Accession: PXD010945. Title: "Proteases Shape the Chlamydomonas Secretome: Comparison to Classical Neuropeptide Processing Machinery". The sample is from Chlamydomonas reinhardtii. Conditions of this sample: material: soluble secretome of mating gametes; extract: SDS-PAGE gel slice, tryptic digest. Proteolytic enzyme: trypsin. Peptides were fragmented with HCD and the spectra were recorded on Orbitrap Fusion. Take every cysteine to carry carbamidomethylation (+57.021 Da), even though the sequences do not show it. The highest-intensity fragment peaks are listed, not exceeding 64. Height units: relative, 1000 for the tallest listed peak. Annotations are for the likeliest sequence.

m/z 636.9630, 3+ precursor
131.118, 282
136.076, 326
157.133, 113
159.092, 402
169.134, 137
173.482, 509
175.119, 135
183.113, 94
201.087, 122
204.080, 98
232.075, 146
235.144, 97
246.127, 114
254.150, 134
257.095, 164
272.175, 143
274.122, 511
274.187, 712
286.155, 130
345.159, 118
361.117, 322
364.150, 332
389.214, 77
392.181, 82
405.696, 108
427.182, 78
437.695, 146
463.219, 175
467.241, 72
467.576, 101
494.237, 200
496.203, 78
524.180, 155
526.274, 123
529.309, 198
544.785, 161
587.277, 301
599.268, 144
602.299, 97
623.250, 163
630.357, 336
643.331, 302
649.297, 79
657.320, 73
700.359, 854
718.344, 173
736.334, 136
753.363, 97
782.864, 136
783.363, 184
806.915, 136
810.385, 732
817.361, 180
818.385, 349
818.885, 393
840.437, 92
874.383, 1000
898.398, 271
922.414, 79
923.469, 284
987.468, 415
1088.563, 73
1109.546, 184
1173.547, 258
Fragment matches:
175.119: y1
274.187: y2
389.214: y3
526.274: y4
817.361: y7
874.383: y8
437.695: y8(2+)
987.468: y9
494.237: y9(2+)
1173.547: y10
587.277: y10(2+)
718.344: y12(2+)
782.864: y13(2+)
818.385: y14(2+)
898.398: y15(2+)
599.268: y15(3+)
274.122: b2
345.159: b3
736.334: b6
922.414: b7
753.363: y7-64
810.385: y8-64
405.696: y8-64(2+)
923.469: y9-64
1109.546: y10-64
246.127: a2
201.087: AE internal
204.080: CA-28 internal
232.075: CA internal
286.155: VW internal
361.117: CAE internal
364.150: AEY internal
392.181: EYV internal
463.219: AEYV internal
524.180: CAEY internal
136.076: Y immonium
159.092: W immonium
783.363: y13(2+)+i
818.885: y14(2+)+i
What it could be:
1) ICAEYVWIGGSM(+15.99)HDVR (almost certain)
Modifications: oxidation on M12
Molecular formula: C83H125N23O25S2
Share of listed intensity explained: 68%
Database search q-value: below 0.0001
Observed mass: 1907.867 Da